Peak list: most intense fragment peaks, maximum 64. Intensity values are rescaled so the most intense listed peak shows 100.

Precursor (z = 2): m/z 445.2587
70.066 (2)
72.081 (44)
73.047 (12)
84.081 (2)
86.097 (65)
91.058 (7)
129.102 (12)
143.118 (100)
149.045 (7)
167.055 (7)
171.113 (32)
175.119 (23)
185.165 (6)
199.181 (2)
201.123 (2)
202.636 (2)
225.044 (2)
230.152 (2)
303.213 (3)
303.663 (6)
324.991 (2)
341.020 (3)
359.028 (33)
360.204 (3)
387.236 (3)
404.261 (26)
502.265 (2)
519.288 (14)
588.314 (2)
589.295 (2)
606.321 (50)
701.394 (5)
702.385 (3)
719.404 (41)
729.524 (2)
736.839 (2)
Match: AVLSDTKR
Est. probability: 0.99
Elemental formula: C37H68N12O13 | Calculated mass: 888.5029 Da | Share of listed intensity explained: 81% | From protein: Large ribosomal subunit protein uL23 (rplW, N0B7F8) | Position in protein: 74-81 | Precursor neutral mass: 888.503 Da
Assigned peaks:
70.066 (2) ?
72.081 (44) imm. V
73.047 (12) ?
84.081 (2) imm. K-NH3
86.097 (65) imm. L/I
91.058 (7) ?
129.102 (12) ?
143.118 (100) a(2)
149.045 (7) ?
167.055 (7) ?
171.113 (32) b(2)
175.119 (23) y(1)
185.165 (6) ?
199.181 (2) ?
201.123 (2) internal LS
202.636 (2) ?
225.044 (2) ?
230.152 (2) internal TK
303.213 (3) y(2)
303.663 (6) y(5)²⁺
324.991 (2) ?
341.020 (3) ?
359.028 (33) ?
360.204 (3) y(6)²⁺
387.236 (3) y(3)-NH3
404.261 (26) y(3)
502.265 (2) y(4)-NH3
519.288 (14) y(4)
588.314 (2) y(5)-H2O
589.295 (2) y(5)-NH3
606.321 (50) y(5)
701.394 (5) y(6)-H2O
702.385 (3) y(6)-NH3
719.404 (41) y(6)
729.524 (2) ?
736.839 (2) ?

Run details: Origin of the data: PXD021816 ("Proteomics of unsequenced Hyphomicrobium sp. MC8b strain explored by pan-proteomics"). Biological source: Hyphomicrobium sp. MC8b. Recorded for this sample: strain: MC8b; material: cells; medium: mineral minimal medium; time: exponential phase; genome: PRJEB40967. Digest: trypsin. Spectra from Q Exactive HF.